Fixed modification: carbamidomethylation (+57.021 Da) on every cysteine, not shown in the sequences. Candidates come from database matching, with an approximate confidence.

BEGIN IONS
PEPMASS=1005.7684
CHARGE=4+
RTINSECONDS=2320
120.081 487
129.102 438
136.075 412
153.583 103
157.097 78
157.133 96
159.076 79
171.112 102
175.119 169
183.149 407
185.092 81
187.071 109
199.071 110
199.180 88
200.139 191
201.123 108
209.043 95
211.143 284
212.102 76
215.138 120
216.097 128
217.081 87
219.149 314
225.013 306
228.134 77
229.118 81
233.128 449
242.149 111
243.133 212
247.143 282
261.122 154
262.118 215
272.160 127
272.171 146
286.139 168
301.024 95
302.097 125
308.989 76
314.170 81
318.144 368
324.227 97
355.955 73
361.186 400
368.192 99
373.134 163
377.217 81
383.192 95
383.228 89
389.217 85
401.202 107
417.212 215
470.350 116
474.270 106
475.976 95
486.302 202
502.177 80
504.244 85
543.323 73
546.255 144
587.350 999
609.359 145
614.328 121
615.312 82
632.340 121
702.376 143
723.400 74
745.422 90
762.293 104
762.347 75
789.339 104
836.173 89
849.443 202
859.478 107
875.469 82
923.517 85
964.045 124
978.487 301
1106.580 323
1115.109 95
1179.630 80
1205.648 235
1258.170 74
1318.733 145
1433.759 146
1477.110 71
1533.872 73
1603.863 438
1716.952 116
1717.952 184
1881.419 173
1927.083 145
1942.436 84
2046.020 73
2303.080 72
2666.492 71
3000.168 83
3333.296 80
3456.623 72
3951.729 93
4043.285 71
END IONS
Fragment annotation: 175.12: y1+ +R, 486.30: y4+ +PTL, 587.35: y5+ +T, 702.38: y6+ +D, 849.44: y7+ +F, 978.49: y8+ +E, 1106.58: y9+ +K, 1205.65: y10+ +V, 1318.73: y11+ +L, 1433.76: y12+ +D, 1603.86: y14+ +GL, 1716.95: y15+ +I, 1927.08: y17+ +PI, 964.05: y17++, 1115.11: y20++ +SNT, 1179.63: y21++ +E, 247.14: b2+ +VF, 361.19: b3+ +N, 474.27: b4+ +I, 632.34: b6+ +SA, 745.42: b7+ +L, 614.33: b6-H2O+, 615.31: b6-NH3+, 219.15: a2+, 129.10: internal-GV-CO, 157.10: internal-GV, 159.08: internal-SA, 171.11: internal-IG, 183.15: internal-PI-CO, 187.07: internal-GE, 199.07: internal-ES-H2O, 200.14: internal-NI-CO, 201.12: internal-IS, 211.14: internal-PI, 215.14: internal-TL, 216.10: internal-NT, 217.08: internal-ES, 228.13: internal-NI, 229.12: internal-VE, 233.13: internal-PY-CO, 243.13: internal-LE, 261.12: internal-PY, 262.12: internal-FN, 272.16: internal-ISA, 286.14: internal-GVE, 302.10: internal-GED, 314.17: internal-ALE, 318.14: internal-PYG, 324.23: internal-PII, 373.13: internal-AGED, 401.20: internal-SALE, 417.21: internal-PYGV, 546.26: internal-PYGVE, 609.36: internal-PIIGLD, 120.08: imm. F, 136.08: imm. Y, 1717.95: y15+ isotope
Sequence: VFNISALEAGEDPYGVESNTPIIGLDLVKEFDTPTLR
Reliability: 99%
Formula: C181H283N43O60 | Bonds covered: 20 of 36 | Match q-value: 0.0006 | Order not shown by the fragments: V1-F2, S5-A6, E8-V16, S18-T20, P21-I22, G24-L25, P34-L36

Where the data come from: Species in the dataset: Candidatus Kuenenia stuttgartensis and Candidatus Brocadia sapporoensis. Bead-beating lysis, TCA precipitation, reduction/alkylation, trypsin digestion, HLB desalting, optional ZIC glycopeptide enrichment or in-gel digestion; nanoLC C18 on Q Exactive Plus, DDA top10 (MS2 17K or 140K resolution). Recorded for this sample: material: enrichment culture biomass. Proteolysis was carried out with trypsin. The technique used to fragment the peptides was HCD.